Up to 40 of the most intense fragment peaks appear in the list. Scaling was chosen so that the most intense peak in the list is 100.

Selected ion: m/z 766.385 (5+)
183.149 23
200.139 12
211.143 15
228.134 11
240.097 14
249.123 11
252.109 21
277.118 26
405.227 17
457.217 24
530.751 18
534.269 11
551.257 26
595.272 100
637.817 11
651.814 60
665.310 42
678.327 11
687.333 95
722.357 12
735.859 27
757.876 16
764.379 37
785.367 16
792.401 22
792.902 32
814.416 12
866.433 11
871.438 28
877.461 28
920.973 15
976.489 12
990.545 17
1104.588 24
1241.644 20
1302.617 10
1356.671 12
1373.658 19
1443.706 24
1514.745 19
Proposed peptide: HNEVAPHQFEIAPIFEQVNLASDHNLLVMEVMR [confident, 99%]
Chemical formula: C170H263N47O50S2
Explained intensity: 96%
Bond coverage: 24 of 32
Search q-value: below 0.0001
Stretches of unproven order: H1-N2, E3-A5, P6-H7, F15-Q17, V31-R33
Fragment annotation: 183.15 (internal-PI-CO), 200.14 (internal-QV-CO), 211.14 (internal-PI), 228.13 (internal-QV), 249.12 (internal-FE-CO), 252.11 (b2+), 277.12 (internal-FE), 405.23 (y3+), 457.22 (b8++), 530.75 (b9++), 534.27 (y4+), 551.26 (b5+), 595.27 (b10++), 651.81 (b11++), 665.31 (y5+), 678.33 (b12-H2O++), 687.33 (b12++), 722.36 (y12++), 735.86 (b13++), 757.88 (y13++), 764.38 (y6+), 785.37 (b7+), 792.40 (b14++), 792.90 (b14++ isotope), 814.42 (y14++), 871.44 (y15++), 877.46 (y7+), 920.97 (y16++), 976.49 (y17-NH3++), 990.55 (y8+), 1104.59 (y9+), 1241.64 (y10+), 1302.62 (b11+), 1356.67 (y11+), 1373.66 (b12+), 1443.71 (y12+), 1514.75 (y13+)

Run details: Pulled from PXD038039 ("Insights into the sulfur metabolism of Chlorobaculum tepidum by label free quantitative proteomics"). Sample origin: Chlorobaculum tepidum TLS. Sample details: material: whole cell lysate; time: 20 hours post incubation. Proteins were cut into peptides with trypsin. Method used for fragmentation: HCD.